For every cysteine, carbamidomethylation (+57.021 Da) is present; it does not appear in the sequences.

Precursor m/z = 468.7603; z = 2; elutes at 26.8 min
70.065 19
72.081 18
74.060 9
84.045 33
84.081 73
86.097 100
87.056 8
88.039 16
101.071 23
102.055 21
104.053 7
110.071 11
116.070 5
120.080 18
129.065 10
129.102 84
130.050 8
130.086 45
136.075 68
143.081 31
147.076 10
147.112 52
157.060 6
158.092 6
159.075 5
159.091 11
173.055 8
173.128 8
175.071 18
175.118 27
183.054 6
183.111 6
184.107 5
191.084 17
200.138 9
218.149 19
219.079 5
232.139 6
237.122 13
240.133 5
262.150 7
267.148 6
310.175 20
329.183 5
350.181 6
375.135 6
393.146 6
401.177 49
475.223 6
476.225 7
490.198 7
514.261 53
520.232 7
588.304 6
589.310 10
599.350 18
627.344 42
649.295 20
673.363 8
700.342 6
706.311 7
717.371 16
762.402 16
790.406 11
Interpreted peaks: 86.097 imm L/I, 129.102 y1-H2O, 84.081 imm K-NH3, 136.075 imm Y, 514.261 b4, 147.112 y1, 401.177 b3, 130.086 y1-NH3, 627.344 b5, 84.045 imm E-H2O, 102.055 imm E, 310.175 y2, 599.350 a5, 762.402 y6-H2O, 88.039 imm D, 790.406 b6
Best match: REDIIYK
Chance of being right: 90%
Mods: none
Molecular formula: C42H69N11O13
Monoisotopic mass: 935.5076 Da
Precursor error: -1.7 ppm
Bonds covered: 4 of 6

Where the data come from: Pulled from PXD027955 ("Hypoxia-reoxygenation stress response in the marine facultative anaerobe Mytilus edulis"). Sample species: Mytilus edulis. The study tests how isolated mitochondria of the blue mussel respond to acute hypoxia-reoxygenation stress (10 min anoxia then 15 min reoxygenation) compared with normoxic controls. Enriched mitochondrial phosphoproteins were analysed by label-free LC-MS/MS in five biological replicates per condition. Recorded for this sample: material: digestive gland mitochondria; extract: phosphoprotein enrichment; treatment: normoxic control. Proteolytic enzyme: trypsin. For these measurements the instrument was Q Exactive.